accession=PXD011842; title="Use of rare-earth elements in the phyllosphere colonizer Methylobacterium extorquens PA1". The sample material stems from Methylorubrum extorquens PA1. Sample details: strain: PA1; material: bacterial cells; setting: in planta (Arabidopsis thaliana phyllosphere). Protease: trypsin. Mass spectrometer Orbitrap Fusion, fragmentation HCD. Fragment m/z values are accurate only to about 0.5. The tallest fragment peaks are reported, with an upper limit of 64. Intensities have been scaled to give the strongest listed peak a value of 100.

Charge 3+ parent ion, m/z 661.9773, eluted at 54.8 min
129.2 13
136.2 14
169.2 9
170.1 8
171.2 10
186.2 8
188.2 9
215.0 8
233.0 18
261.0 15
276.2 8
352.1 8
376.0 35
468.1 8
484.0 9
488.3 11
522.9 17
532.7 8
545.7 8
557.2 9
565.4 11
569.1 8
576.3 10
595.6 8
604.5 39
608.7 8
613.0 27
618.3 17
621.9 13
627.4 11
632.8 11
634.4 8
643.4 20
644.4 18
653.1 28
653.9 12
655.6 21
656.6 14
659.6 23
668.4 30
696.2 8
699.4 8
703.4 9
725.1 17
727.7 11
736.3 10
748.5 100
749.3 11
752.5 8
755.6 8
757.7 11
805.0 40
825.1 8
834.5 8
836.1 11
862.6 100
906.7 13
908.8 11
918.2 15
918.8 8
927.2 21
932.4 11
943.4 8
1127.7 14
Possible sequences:
* MEDLC[+57.0215]QYANRPGAFVGR: 0.99
Calculated monoisotopic mass: 1982.9091 Da; Mass error: +0.5 ppm; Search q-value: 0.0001
Annotated peaks:
129.2 13 ?
136.2 14 imm. Y
169.2 9 ?
170.1 8 ?
171.2 10 ?
186.2 8 ?
188.2 9 ?
215.0 8 y2-NH3
233.0 18 a2
261.0 15 b2
276.2 8 ?
352.1 8 ?
376.0 35 b3
468.1 8 ?
484.0 9 ?
488.3 11 ?
522.9 17 y10^2
532.7 8 ?
545.7 8 ?
557.2 9 ?
565.4 11 ?
569.1 8 ?
576.3 10 ?
595.6 8 ?
604.5 39 y11^2
608.7 8 ?
613.0 27 ?
618.3 17 ?
621.9 13 ?
627.4 11 ?
632.8 11 ?
634.4 8 ?
643.4 20 ?
644.4 18 ?
653.1 28 ?
653.9 12 ?
655.6 21 ?
656.6 14 ?
659.6 23 ?
668.4 30 y12^2
696.2 8 ?
699.4 8 ?
703.4 9 y7
725.1 17 ?
727.7 11 ?
736.3 10 ?
748.5 100 y13^2
749.3 11 a6
752.5 8 ?
755.6 8 ?
757.7 11 ?
805.0 40 y14^2
825.1 8 ?
834.5 8 ?
836.1 11 ?
862.6 100 y15^2
906.7 13 ?
908.8 11 ?
918.2 15 ?
918.8 8 ?
927.2 21 y16^2
932.4 11 ?
943.4 8 ?
1127.7 14 ?